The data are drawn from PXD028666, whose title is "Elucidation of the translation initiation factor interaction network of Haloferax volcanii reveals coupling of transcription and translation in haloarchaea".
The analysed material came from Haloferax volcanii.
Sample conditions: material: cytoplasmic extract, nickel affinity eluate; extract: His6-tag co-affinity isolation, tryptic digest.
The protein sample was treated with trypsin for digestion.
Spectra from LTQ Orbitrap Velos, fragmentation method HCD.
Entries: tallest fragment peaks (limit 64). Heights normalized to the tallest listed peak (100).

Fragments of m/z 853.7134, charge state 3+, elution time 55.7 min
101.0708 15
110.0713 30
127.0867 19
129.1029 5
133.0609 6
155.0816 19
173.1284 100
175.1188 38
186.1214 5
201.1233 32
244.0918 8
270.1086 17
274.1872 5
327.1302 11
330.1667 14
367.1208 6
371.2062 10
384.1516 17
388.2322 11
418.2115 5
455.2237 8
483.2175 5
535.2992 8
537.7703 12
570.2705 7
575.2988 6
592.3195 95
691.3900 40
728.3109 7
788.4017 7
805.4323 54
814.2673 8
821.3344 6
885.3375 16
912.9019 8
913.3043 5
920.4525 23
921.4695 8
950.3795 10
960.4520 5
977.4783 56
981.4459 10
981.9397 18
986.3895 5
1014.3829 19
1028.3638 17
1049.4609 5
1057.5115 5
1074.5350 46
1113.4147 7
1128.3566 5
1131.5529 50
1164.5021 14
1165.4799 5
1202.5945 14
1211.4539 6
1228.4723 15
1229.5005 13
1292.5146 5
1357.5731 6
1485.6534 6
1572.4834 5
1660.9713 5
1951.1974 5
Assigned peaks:
ion	m/z
y(1) +R	175.1188
y(2) +V	274.1872
y(3) +N	388.2322
y(4) +F	535.2992
y(5) +G	592.3195
y(6) +V	691.3900
y(7) +N	805.4323
y(8) +D	920.4525
y(9) +G	977.4783
y(10) +P	1074.5350
y(10)++	537.7703
y(11) +G	1131.5529
y(12) +A	1202.5945
y(17)++	912.9019
y(18)++ +H	981.4459
b(2) +TV	201.1233
b(3) +E	330.1667
b(10)	1229.5005
y(3)-NH3	371.2062
y(5)-NH3	575.2988
y(7)-NH3	788.4017
y(9)-NH3	960.4520
y(10)-NH3	1057.5115
a(2)	173.1284
internal GP-CO	127.0867
internal GP	155.0816
internal DQ	244.0918
internal PGD	270.1086
internal GPGD	327.1302
internal PGDN	384.1516
internal NVGF	418.2115
internal PGDNV	483.2175
Q immonium	101.0708
H immonium	110.0713
y(18)++ iso1	981.9397
ID: TVEMHHEEVDQAGPGDNVGFNVR with a sodium ion in place of a proton (+21.982 Da); the site is not settled - highly likely, 90%
Neutral mass: 2558.118 Da